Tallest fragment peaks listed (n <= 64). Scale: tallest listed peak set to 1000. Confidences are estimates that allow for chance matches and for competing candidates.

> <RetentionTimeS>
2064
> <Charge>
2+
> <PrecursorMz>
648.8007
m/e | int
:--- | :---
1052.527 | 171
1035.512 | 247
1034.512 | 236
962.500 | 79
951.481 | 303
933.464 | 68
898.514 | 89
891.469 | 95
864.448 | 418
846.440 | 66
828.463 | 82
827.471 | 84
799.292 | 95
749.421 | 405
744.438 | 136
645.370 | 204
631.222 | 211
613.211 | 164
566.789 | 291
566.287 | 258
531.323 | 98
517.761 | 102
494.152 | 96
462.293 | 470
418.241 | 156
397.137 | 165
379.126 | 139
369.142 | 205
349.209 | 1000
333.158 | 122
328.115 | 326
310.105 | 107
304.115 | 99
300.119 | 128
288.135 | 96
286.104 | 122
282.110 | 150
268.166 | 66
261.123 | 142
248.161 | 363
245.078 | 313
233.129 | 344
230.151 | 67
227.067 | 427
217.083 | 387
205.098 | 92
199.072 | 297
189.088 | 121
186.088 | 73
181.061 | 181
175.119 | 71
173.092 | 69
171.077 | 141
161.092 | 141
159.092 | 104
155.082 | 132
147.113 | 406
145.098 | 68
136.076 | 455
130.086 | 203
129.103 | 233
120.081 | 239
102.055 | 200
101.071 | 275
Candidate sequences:
1. EDTSDTWITTK (99%)
Modifications: none
Elemental formula: C55H85N13O23
Calculated mass: 1295.5881 Da
Explained intensity: 58%
Bonds covered: 8 of 10
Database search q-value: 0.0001
Source protein: BON domain-containing protein (PSPTO_4484, Q87WQ9)
Residues: 45-55
Observed mass: 1295.587 Da
Stretches of unproven order: E1-D2, T6-W7
Marked peaks: 102.055 [a1+]; 129.103 [y1-H2O+]; 130.086 [y1-NH3+]; 147.113 [y1+]; 159.092 [immonium W]; 161.092 [int TS-CO]; 171.077 [int TS-H2O]; 189.088 [int TS]; 217.083 [a2+]; 227.067 [b2-H2O+]; 230.151 [y2-H2O+]; 245.078 [b2+]; 248.161 [y2+]; 286.104 [int DTS-H2O]; 288.135 [int TW]; 304.115 [int DTS]; 328.115 [b3-H2O+]; 349.209 [y3+]; 462.293 [y4+]; 517.761 [y9-H2O++]; 631.222 [b6-H2O+]; 749.421 [y6+]; 846.440 [y7-H2O+]; 864.448 [y7+]; 933.464 [y8-H2O+]; 951.481 [y8+]; 1034.512 [y9-H2O+]; 1035.512 [y9-H2O+ isotope]; 1052.527 [y9+]

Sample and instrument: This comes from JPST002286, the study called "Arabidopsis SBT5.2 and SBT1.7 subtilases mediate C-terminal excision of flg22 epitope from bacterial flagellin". Sample details: organism: Arabidopsis thaliana; strain: Columbia; material: submerged culture medium; genotype: wild type; medium: B5 liquid medium with 1% sucrose; extract: Lys-C/trypsin digest. The enzyme used for digestion was trypsin. Which instrument and fragmentation? Q Exactive and HCD.